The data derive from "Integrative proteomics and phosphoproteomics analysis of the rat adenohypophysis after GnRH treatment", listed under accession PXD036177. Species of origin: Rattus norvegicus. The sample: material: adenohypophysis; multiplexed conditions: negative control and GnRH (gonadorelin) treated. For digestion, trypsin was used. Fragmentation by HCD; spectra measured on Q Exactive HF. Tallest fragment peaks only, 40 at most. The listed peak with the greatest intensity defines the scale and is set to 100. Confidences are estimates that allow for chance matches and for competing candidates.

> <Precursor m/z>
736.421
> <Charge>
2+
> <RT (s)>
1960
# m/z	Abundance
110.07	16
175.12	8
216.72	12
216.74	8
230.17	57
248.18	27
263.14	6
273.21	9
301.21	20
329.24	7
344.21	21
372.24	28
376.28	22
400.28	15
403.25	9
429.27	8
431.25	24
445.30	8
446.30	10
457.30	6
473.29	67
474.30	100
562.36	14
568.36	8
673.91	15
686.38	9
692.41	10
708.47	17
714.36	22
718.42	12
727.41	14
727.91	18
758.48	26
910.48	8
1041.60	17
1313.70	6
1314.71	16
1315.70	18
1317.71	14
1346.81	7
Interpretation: (+229.16)-NSPGEPVWK(+229.16) - 99%
PTMs: a TMT 6/10/11-plex tag on the N-terminus and a TMT 6/10/11-plex tag on K9 | Formula: C62[13C]8H108N14[15N]2O18 | Calculated mass: 1470.8237 Da | Share of listed intensity explained: 34% | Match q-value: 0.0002 | Protein: Sec1 family domain-containing protein 1 (Scfd1, Q62991) | Location: 31-39 | Order not fixed by the main ion series: P3-E5, P6-V7
Interpreted peaks: 230.17: intact tag, 758.48: y4, 431.25: b2, 714.36: b5, 376.28: y1, 344.21: b1, 727.91: precursor-NH3^2+, 1041.60: y7, 562.36: y2, 727.41: precursor-H2O^2+, 403.25: a2, 910.48: b7